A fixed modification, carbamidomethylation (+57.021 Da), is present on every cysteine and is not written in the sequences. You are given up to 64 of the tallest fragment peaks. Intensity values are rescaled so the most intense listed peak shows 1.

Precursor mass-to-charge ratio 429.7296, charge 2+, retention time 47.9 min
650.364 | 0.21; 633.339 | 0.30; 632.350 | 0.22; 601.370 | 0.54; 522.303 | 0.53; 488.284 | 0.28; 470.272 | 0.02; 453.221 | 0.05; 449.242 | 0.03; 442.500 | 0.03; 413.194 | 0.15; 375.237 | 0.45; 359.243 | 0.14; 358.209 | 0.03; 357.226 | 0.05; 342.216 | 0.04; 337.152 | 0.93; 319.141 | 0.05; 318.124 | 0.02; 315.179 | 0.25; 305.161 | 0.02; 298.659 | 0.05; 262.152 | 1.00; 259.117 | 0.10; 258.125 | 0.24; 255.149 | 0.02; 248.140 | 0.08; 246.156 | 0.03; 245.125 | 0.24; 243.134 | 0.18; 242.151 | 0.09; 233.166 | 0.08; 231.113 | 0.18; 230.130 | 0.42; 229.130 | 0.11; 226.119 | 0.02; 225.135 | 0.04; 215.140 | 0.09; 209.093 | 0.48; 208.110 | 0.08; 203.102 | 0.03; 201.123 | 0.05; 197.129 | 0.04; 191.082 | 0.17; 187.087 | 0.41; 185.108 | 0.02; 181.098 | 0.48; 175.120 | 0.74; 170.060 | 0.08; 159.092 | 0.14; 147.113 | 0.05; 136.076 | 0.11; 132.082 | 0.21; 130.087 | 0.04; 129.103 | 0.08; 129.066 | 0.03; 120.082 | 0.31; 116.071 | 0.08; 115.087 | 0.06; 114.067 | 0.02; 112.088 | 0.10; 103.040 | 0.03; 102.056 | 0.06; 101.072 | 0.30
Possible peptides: {"[-17.0265]-QPM[+15.9949]KISR": "fairly high, 90%"}
Mods: cyclisation to pyroglutamate on the N-terminus and oxidation on M3; Calculated monoisotopic mass: 857.4429 Da; Share of listed intensity explained: 40%; Cleavages seen: 4 of 6; Protein match: SEC-C motif-containing protein (TPHV1_150004, A0A0B7GUB6); Measured neutral mass: 857.445 Da
Explained peaks: y1 +R = 175.12 | y2 +S = 262.15 | y3 +I = 375.24 | y5 +M[+15.9949]K = 650.36 | b2 +[-17.0265]-QP = 209.09 | y2-NH3 = 245.13 | y3-H2O = 357.23 | y3-NH3 = 358.21 | y5-NH3 = 633.34 | b2-H2O = 191.08 | a2 = 181.10 | immonium Q = 101.07 | immonium R-NH3 = 112.09

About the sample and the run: Recorded for this sample: organism: Treponema sp. T19; material: cell pellet. Cleavage enzyme: trypsin. Instrument: Q Exactive.